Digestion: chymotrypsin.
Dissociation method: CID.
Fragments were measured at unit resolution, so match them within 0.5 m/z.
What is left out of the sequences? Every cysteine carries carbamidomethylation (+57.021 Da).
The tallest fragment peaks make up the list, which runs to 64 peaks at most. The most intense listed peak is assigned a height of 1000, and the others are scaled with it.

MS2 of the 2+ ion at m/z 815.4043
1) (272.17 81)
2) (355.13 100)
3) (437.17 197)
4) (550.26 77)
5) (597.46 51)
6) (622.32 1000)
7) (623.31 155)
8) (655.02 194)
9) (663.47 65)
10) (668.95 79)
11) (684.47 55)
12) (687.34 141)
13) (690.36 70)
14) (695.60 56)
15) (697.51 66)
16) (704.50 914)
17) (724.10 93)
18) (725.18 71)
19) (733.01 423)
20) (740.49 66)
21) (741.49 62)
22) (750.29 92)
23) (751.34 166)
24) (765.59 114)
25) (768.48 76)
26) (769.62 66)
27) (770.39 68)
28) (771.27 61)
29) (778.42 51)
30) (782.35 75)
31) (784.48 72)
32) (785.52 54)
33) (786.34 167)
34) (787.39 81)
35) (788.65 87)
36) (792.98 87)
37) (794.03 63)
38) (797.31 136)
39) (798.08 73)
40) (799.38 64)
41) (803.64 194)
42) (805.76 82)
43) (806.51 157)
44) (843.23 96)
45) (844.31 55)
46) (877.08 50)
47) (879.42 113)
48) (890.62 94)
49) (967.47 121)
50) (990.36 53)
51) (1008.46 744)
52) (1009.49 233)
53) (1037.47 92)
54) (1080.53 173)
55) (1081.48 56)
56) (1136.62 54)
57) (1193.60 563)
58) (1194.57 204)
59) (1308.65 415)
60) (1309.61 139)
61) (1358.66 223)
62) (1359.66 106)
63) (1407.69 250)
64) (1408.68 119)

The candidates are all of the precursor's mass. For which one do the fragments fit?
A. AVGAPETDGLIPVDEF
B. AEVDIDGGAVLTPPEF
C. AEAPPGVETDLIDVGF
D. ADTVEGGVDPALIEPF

Option C: AEAPPGVETDLIDVGF.

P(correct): 0.99
Assignments: 272.17 = b3, 437.17 = y4, 550.26 = y5, 622.32 = b7, 623.31 = b7 iso1, 663.47 = y6, 751.34 = b8, 778.42 = y7, 806.51 = parent-18^2+, 879.42 = y8, 967.47 = b10, 1008.46 = y9, 1009.49 = y9 iso1, 1080.53 = b11, 1081.48 = b11 iso1, 1193.60 = b12, 1194.57 = b12 iso1, 1308.65 = b13, 1309.61 = b13 iso1, 1358.66 = y13, 1359.66 = y13 iso1, 1407.69 = b14, 1408.68 = b14 iso1